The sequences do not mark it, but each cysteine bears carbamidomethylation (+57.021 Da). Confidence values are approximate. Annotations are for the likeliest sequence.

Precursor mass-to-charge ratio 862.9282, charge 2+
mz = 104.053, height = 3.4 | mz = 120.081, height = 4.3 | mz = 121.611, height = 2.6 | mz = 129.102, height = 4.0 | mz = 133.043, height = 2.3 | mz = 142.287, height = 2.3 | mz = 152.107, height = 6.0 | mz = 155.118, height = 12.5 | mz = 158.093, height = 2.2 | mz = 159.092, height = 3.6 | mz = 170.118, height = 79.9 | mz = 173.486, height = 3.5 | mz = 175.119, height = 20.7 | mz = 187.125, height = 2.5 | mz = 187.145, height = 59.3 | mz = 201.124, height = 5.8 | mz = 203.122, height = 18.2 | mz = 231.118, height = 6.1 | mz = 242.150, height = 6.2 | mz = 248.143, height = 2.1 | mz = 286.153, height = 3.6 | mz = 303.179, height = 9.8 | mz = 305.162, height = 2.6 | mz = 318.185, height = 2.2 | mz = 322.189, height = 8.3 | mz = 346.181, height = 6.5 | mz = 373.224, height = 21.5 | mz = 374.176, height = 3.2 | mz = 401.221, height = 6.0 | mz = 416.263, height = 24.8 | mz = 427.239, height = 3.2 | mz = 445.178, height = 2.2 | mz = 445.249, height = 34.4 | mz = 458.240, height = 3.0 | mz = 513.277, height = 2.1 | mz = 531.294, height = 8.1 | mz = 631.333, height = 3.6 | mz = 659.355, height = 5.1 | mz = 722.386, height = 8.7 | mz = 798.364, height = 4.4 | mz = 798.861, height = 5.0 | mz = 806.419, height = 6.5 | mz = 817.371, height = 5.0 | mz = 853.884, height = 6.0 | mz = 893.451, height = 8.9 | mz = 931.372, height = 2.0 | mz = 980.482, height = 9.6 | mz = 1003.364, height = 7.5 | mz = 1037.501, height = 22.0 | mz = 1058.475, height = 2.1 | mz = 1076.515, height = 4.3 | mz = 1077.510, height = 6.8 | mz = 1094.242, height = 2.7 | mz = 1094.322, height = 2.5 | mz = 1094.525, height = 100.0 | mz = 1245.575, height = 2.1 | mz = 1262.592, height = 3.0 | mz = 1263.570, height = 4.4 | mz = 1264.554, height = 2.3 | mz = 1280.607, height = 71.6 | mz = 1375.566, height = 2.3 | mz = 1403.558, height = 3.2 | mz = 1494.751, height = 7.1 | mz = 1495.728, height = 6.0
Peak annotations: y1 +R = 175.119, y2 +Q = 303.179, y3 +I = 416.263, y4 +D = 531.294, y5 +Q = 659.355, y6 +F = 806.419, y7 +S = 893.451, y8 +S = 980.482, y9 +G = 1037.501, y10 +G = 1094.525, y11 +W = 1280.607, y12 +K[+86.0368] = 1494.751, b2 +VM = 231.118, b3 +K[+86.0368] = 445.249, b4 +W = 631.333, y1-NH3 = 158.093, y2-NH3 = 286.153, y4-H2O = 513.277, y10-H2O = 1076.515, y10-NH3 = 1077.510, y11-H2O = 1262.592, y11-NH3 = 1263.570, b3-H2O = 427.239, a2 = 203.122, IQ internal = 242.150, MK[+86.0368]-CO internal = 318.185, MK[+86.0368] internal = 346.181, K[+86.0368]W-CO internal = 373.224, K[+86.0368]W internal = 401.221, K[+86.0368]WG internal = 458.240, imm(M) = 104.053, imm(F) = 120.081, imm(W) = 159.092
Top hit: VMK[+86.0368]WGGSSFQDIQR
Chance of being right: 0.90
Other contenders: n/a
Mods: hydroxyisobutyrylation on K3
Molecular formula: C76H117N21O23S
Precursor error: +3.9 ppm
Matched intensity: 63%
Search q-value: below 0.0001
Source protein: Leucine-rich glioma-inactivated protein 1 (Lgi1, Q9JIA1)
Species: Mus musculus
Measured neutral mass: 1723.842 Da

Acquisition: The sample analysed here came from Mus musculus. Digestion was done with trypsin. Mass spectrometer Q Exactive Plus, fragmentation HCD.